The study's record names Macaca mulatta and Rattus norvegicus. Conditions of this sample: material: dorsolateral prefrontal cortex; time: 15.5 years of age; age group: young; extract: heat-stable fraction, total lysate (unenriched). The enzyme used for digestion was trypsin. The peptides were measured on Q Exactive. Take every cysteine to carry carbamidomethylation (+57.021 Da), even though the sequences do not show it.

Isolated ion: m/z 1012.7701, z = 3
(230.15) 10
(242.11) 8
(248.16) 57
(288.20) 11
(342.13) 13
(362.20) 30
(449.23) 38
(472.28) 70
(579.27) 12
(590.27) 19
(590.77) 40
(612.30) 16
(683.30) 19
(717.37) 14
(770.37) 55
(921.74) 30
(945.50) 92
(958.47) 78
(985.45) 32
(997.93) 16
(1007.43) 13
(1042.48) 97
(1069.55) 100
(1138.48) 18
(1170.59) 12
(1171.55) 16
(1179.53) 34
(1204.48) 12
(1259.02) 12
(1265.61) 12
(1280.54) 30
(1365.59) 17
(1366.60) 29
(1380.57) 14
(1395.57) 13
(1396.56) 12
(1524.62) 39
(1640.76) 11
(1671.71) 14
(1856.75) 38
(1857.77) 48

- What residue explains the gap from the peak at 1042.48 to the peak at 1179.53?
  The spacing comes out at 137.05. That corresponds to histidine (H), residue mass 137.06.

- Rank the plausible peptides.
    SAN[+0.9840]GFPYREDEEGAFGEHGSQGTYSNTK | 85%

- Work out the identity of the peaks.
  230.15 y2-H2O, 248.16 y2, 362.20 y3, 449.23 y4, 590.27 y11(2+), 612.30 y5, 683.30 y13(2+), 770.37 y7, 921.74 y25(3+), 985.45 y9, 1007.43 y19(2+), 1042.48 y10, 1138.48 b10, 1179.53 y11, 1204.48 b23-NH3(2+), 1365.59 y13, 1396.56 b12, 1524.62 b14, 1671.71 b15, 1857.77 b17